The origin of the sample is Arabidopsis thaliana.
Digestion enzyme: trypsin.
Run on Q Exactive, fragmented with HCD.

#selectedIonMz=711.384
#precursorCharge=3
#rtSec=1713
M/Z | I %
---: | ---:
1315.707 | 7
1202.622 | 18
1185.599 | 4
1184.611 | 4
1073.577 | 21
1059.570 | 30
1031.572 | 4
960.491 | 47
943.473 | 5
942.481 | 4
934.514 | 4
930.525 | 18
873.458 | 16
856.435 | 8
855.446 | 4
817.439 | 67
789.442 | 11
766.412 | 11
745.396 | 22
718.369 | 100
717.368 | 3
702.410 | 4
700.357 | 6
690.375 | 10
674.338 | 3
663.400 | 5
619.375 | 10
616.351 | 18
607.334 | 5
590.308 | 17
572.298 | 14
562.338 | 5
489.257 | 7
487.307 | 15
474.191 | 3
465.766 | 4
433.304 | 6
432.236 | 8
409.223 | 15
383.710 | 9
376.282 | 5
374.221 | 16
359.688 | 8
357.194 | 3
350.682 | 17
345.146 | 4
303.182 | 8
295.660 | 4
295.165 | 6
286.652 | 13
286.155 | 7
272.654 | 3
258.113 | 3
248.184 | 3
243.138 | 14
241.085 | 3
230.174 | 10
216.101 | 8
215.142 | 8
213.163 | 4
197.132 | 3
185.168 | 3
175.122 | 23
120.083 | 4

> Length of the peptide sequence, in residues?
The peptide has 17 residues.

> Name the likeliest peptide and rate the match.
[TMT6plex]-SDGTQVLEISQEELAQR
ID confidence: 99%

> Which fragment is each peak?
y1 +R 175.122
y2 +Q 303.182
y3 +A 374.221
y4 +L 487.307
y5 +E 616.351
y6 +E 745.396
y7 +Q 873.458
y8 +S 960.491
y9 +I 1073.577
y10 +E 1202.622
y11 +L 1315.707
b2 +[TMT6plex]-SD 432.236
b3 +G 489.257
b4 +T 590.308
b5 +Q 718.369
b6 +V 817.439
b7 +L 930.525
b8 +E 1059.570
y2-17 286.155
y3-17 357.194
y7-18 855.446
y7-17 856.435
y8-18 942.481
y10-18 1184.611
y10-17 1185.599
b4-18 572.298
b5-18 700.357
a5 690.375
a6 789.442
a8 1031.572
VL-28 internal 185.168
VL internal 213.163
LE-28 internal 215.142
SQ internal 216.101
LE internal 243.138
QE internal 258.113
SQE internal 345.146
SQEE internal 474.191
tag ion 230.174

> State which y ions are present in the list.
y1, y2, y3, y4, y5, y6, y7, y8, y9, y10 and y11.